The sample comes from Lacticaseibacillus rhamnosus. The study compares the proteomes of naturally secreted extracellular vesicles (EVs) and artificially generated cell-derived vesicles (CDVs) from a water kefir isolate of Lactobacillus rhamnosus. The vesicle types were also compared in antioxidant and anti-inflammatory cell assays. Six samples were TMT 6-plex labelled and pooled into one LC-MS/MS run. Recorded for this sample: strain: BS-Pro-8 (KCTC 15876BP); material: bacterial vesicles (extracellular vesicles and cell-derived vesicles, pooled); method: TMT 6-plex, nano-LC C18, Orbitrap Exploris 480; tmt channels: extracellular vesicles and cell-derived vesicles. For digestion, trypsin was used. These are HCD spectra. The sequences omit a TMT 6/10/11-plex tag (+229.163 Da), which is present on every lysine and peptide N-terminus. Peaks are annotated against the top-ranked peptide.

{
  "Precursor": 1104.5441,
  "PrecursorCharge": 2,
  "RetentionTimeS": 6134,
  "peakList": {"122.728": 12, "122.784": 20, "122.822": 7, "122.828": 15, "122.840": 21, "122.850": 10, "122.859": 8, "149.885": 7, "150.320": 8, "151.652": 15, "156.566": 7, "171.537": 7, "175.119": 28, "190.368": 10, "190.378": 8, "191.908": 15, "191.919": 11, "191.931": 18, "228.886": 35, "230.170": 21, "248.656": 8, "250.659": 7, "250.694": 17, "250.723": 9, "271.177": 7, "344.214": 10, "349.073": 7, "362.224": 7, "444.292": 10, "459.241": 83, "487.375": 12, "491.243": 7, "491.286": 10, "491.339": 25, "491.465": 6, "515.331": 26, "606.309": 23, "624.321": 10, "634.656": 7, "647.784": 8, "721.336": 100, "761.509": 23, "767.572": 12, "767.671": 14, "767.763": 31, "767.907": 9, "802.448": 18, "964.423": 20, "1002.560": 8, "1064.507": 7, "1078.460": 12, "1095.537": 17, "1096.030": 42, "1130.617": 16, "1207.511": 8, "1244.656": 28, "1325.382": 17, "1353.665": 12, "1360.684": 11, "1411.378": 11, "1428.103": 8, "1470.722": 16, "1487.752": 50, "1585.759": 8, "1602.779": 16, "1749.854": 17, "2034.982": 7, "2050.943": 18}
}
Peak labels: 175.12: y1 +R | 444.29: y4 +GVL | 515.33: y5 +A | 802.45: y8 +SAE | 1002.56: y10 +SL | 1130.62: y11 +Q | 1244.66: y12 +N | 1487.75: y14 +QD | 1602.78: y15 +N[+0.9840] | 1749.85: y16 +F | 344.21: b1 +N | 459.24: b2 +D | 606.31: b3 +F | 721.34: b4 +N[+0.9840] | 964.42: b6 +QD | 1078.46: b7 +N | 271.18: y2-NH3 | 1470.72: y14-NH3 | 1585.76: y15-NH3 | 1095.54: p-H2O 2+ | 1096.03: p-NH3 2+ | 230.17: tag ion
Sequences that fit:
- NDFN[+0.9840]QDNQSLSAEAGVLR, 0.99
Calculated mass: 2207.0657 Da
Bonds covered: 11 of 17
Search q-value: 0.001
Precursor neutral mass: 2207.074 Da
Residues the ladder does not order: Q5-D6, S9-L10, S11-E13, G15-L17